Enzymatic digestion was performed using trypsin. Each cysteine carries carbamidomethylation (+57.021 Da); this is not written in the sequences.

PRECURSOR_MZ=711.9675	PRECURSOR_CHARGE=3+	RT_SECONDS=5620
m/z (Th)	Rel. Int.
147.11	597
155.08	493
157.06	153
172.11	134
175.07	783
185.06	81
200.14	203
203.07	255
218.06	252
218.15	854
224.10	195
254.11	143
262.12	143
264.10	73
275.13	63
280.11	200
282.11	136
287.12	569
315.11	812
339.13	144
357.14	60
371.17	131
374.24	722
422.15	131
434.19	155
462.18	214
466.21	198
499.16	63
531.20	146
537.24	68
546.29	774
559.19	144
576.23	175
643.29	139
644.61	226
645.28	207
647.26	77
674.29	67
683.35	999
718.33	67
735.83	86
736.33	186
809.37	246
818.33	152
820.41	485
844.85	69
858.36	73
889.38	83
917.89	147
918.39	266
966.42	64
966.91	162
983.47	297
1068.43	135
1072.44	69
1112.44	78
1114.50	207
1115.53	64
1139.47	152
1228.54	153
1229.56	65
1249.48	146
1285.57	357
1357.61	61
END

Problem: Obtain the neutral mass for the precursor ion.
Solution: Using (m/z − 1.00728) × 3, the mass is 2132.881 Da.

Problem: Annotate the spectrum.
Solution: 147.11 is y1+; 218.15 is y2+; 374.24 is y4+; 546.29 is y6+; 683.35 is y7+; 820.41 is y8+; 983.47 is y9+; 1114.50 is y10+; 1228.54 is y11+; 1285.57 is y12+; 643.29 is y12++; 735.83 is y14++; 809.37 is y15++; 889.38 is y16++; 917.89 is y17++; 966.42 is y18++; 644.61 is y18+++; 203.07 is b2+; 357.14 is b4+; 200.14 is y2-H2O+; 185.06 is b2-H2O+; 282.11 is b3-H2O+; 339.13 is b4-H2O+; 499.16 is b5-H2O+; 175.07 is a2+; 155.08 is PG internal; 218.06 is GC internal; 262.12 is FN internal; 275.13 is HH internal; 315.11 is PGC internal; 422.15 is CFN internal; 462.18 is PGCF internal; 576.23 is PGCFN internal; 647.26 is PGCFNA internal; 918.39 is y17++ isotope

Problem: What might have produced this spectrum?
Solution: DSPGCFNAGNMYHHGDGVAK
Estimated confidence: very strong, 99%